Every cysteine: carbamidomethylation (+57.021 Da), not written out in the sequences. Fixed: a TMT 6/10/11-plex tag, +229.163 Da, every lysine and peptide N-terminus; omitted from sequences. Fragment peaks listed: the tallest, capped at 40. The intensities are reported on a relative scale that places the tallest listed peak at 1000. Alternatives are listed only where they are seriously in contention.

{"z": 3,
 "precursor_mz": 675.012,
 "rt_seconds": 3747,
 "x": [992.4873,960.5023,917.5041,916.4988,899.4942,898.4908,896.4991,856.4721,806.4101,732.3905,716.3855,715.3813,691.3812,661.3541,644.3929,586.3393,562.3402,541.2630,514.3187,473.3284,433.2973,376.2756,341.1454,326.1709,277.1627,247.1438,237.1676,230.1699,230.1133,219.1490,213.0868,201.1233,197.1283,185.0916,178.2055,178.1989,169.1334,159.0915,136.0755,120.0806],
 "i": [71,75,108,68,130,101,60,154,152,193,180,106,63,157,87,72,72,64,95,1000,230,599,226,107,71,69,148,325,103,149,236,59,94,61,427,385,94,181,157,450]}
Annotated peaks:
m/z 376.2756: y1
m/z 433.2973: y2
m/z 562.3402: y3
m/z 691.3812: y4
m/z 806.4101: y5
m/z 992.4873: y6
m/z 514.3187: b3
m/z 661.3541: b4
m/z 732.3905: b5
m/z 960.5023: b7
m/z 896.4991: b7-CH4SO
m/z 159.0915: imm. W
m/z 230.1699: cleaved tag
Rank 1: NLGM[+15.9949]AVEAWDEEGK (almost certain)
Modified residues: oxidation on M4; Molecular formula: C82[13C]8H141N19[15N]2O29S; Matched intensity: 32%; Backbone bonds with an ion: 10 of 13; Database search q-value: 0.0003; Source protein: Acetoacetyl-CoA synthetase (Aacs, Q9D2R0); Residues whose order the peaks leave open: N1-G3, V6-E7

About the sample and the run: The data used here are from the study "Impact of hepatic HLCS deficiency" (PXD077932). Organism of origin: Mus musculus. The sample: run type: fraction series; material: liver; genotype: Hlcs floxed; time: 24 h fasted; tmt mix: eGFP-injected control and iCre-injected Hlcs liver knockout; fraction: 16. Proteins were subjected to digestion with trypsin. Acquisition details: instrument Orbitrap Fusion Lumos, fragmentation HCD.